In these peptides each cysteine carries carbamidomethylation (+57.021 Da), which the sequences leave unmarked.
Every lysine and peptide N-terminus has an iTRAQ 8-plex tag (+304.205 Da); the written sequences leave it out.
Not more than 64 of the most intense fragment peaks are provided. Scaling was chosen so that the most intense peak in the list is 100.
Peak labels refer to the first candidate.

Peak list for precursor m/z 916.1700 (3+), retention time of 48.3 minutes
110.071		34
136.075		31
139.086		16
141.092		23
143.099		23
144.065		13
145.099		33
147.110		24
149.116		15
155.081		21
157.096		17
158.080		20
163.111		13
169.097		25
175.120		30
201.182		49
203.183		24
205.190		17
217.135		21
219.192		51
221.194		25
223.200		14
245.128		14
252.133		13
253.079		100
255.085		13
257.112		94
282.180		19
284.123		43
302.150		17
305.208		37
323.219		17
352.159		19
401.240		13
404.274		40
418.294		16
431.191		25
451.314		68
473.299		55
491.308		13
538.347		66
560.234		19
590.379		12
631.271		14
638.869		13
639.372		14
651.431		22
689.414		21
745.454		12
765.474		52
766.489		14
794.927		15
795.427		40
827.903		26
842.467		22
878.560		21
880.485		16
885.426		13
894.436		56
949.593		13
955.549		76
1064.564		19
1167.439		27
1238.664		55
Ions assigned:
y1 +K	451.314
y2 +S	538.347
y3 +L	651.431
y4 +N	765.474
y5 +L	878.560
y6 +A	949.593
b2 +PA	473.299
b7	842.467
b8 +L	955.549
b11 +PGE	1238.664
internal PGE	284.123
internal PFG	302.150
internal GEPF	431.191
internal PFGEE	560.234
internal PFGEEA	631.271
Possible identities: {"PAPGGGTLPGEPFGEEALNLSK": "90%"}
Modifications: only the fixed ones
Theoretical neutral mass: 2745.4799 Da
Precursor error: +3.0 ppm
Cleavages seen: 10 of 21
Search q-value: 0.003
Protein match: Staphylococcal nuclease domain-containing protein 1 (C7M84_008091, A0A423TAD8)
Observed mass: 2745.488 Da
Residues the ladder does not order: P1-A2, P3-T7, P9-E11, P12-E16

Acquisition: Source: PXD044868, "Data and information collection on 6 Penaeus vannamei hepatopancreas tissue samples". Material from Penaeus vannamei was analysed. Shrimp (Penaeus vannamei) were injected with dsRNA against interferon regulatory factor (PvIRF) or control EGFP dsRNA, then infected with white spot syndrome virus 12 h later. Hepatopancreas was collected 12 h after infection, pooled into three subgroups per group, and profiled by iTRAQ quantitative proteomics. The sample: material: hepatopancreas; treatment: white spot syndrome virus infection; time: 12 h post infection. The digestion used trypsin. Instrument used: Q Exactive HF.